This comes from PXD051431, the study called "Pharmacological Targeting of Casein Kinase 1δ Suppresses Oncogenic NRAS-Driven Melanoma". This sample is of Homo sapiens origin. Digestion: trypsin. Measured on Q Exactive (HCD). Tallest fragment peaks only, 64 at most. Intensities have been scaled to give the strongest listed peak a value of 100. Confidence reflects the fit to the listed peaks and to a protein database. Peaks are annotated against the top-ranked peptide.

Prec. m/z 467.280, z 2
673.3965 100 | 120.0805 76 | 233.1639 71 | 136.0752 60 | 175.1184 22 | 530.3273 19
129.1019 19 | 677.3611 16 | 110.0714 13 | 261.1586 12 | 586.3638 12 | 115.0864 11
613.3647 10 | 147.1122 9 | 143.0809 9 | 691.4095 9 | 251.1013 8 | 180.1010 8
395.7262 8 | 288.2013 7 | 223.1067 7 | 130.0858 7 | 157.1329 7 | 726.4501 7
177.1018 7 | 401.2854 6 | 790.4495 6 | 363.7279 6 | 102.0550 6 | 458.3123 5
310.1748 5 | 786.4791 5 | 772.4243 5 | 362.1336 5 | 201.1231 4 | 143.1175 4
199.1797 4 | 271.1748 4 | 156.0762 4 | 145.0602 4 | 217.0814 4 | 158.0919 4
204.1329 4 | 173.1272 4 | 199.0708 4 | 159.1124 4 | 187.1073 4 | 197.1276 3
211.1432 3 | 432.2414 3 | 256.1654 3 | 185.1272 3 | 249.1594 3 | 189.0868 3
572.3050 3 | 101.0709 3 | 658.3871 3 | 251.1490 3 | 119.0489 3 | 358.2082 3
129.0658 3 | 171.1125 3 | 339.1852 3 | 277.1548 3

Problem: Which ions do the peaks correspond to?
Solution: 175.1184 is y1, 288.2013 is y2, 401.2854 is y3, 586.3638 is y6, 673.3965 is y7, 786.4791 is y8, 261.1586 is b2, 158.0919 is y1-NH3, 271.1748 is y2-NH3, 233.1639 is a2, 101.0709 is internal-GA-CO, 129.0658 is internal-GA, 143.1175 is internal-GI-CO, 145.0602 is internal-SG, 171.1125 is internal-GI, 173.1272 is internal-IS-CO, 201.1231 is internal-IS, 120.0805 is Imm-F

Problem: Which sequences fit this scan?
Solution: FISGAGILR
How sure: 99%

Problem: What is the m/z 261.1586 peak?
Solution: m/z 261.1586 = b2; the first 2 residues (FI), charge 1+.

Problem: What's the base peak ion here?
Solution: m/z 673.3965 is y7: the last 7 residues (SGAGILR), charge 1+.

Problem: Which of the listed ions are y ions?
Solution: y1, y2, y3, y6, y7 and y8.